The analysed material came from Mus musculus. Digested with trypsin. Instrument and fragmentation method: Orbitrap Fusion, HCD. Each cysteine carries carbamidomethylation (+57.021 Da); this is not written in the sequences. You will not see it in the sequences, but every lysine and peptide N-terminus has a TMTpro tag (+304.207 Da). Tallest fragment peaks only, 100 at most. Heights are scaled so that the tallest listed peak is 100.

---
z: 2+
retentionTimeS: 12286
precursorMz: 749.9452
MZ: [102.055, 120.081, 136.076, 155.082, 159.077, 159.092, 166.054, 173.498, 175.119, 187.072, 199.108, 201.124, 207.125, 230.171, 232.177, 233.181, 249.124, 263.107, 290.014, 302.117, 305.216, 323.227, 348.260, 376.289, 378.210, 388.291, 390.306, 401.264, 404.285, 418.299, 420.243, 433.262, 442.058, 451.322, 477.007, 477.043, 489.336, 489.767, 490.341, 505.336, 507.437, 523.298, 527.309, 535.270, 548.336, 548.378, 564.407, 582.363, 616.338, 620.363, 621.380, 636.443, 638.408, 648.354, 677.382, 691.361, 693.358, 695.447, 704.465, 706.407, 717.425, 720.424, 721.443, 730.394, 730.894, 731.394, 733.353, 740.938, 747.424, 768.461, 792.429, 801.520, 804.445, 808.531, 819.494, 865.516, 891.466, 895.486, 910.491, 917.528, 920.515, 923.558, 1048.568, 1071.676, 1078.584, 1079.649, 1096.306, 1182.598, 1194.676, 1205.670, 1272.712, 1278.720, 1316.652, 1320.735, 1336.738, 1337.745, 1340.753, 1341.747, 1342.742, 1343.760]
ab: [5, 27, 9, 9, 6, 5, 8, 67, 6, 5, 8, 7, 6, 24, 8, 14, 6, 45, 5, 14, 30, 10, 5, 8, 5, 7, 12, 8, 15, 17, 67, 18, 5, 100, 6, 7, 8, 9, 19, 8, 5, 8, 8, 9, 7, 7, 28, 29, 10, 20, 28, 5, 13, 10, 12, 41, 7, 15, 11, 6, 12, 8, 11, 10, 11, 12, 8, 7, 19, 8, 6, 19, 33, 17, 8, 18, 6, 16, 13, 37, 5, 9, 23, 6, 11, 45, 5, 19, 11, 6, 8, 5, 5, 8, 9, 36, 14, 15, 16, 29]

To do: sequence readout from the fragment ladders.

Since the precursor at m/z 749.9452 has charge 2+, its neutral mass is 1497.876 Da.

y ladder from the C-terminus, baseline water + proton = 19.018:
y1 451.322: +432.304 = K(+304.21)
y2 582.363: +131.041 = M
y3 695.447: +113.084 = L/I
y4 808.531: +113.084 = L/I
y5 923.558: +115.027 = D
y ion 1079.649: +156.091 = a gap, perhaps R, or G + V
From the last y ion to the intact peptide (MH+): 419.23 = perhaps D, after taking off the terminal +304.21

b series from the N-terminal end, starting value H+ (1.007):
b1 420.243: +419.236 = perhaps D, after taking off the terminal +304.21
b ion 691.361: +271.118 = a gap, perhaps D + R
b ion 804.445: +113.084 = L/I
b ion 917.528: +113.083 = L/I
b ion 1048.568: +131.040 = M
From: last b ion; to: whole peptide (MH+ - H2O); difference: 432.30 = K(+304.21)

So far the sequence reads {419.236}{156.091}DLLMK, with masses in place of the unread parts. I and L are not distinguished.

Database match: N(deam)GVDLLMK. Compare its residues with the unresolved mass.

419.236: (tmtpro)-N(deam), 419.234 by calculation
156.091: GV, 156.090 by calculation
Calculated mass 1497.872 Da; observed 1497.876 Da.

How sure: 0.99
Interpreted peaks: 305.216 [tag ion], 420.243 [b1], 451.322 [y1], 548.336 [a3], 582.363 [y2], 691.361 [b4], 695.447 [y3], 740.938 [parent-H2O^2+], 804.445 [b5], 808.531 [y4], 917.528 [b6], 923.558 [y5], 1048.568 [b7], 1079.649 [y7]